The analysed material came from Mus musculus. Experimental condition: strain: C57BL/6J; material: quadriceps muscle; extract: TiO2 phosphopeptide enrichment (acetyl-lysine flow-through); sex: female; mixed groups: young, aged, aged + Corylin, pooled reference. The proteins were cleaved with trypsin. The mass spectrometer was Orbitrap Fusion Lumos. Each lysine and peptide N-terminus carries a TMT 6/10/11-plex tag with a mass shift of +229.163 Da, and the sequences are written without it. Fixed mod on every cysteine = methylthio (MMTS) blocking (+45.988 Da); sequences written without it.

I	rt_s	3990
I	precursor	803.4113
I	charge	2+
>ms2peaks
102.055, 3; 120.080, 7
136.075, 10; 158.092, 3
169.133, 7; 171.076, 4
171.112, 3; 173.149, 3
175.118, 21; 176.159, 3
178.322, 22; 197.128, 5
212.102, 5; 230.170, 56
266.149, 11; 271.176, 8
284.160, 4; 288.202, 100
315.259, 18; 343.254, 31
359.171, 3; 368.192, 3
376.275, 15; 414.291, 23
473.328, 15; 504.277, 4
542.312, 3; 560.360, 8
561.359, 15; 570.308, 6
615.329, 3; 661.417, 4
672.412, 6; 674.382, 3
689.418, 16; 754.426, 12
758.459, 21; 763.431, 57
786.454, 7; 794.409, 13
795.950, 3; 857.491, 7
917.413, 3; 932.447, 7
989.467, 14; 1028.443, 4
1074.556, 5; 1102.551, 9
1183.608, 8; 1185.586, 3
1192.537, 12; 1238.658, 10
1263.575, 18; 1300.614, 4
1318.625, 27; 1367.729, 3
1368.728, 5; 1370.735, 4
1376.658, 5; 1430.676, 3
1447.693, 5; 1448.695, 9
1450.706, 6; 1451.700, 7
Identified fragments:
- y1, 175.118
- y2, 288.202
- y4, 504.277
- y6, 674.382
- y7, 917.413
- y9, 1192.537
- y10, 1263.575
- b1, 343.254
- b2, 414.291
- b3, 561.359
- b4, 689.418
- b5, 932.447
- b6, 989.467
- b7, 1102.551
- b9, 1318.625
- y1-NH3, 158.092
- y2-NH3, 271.176
- y8-NH3, 1028.443
- b8-H2O, 1185.586
- b9-H2O, 1300.614
- a1, 315.259
- a7, 1074.556
- precursor-H3PO4^2, 754.426
- precursor-H2O^2, 794.409
- int. GI, 171.112
- imm F, 120.080
- imm Y, 136.075
- intact tag, 230.170
Peptide: IAFQY(ph)GITDLR
Confidence in the match: 0.99
Chemical formula: C68[13C]4H114N16[15N]O22P
Monoisotopic mass: 1604.8166 Da
Precursor error: -5.4 ppm
Bonds covered: 9 of 10
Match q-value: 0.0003
Observed mass: 1604.808 Da
Residues whose order the peaks leave open: T8-D9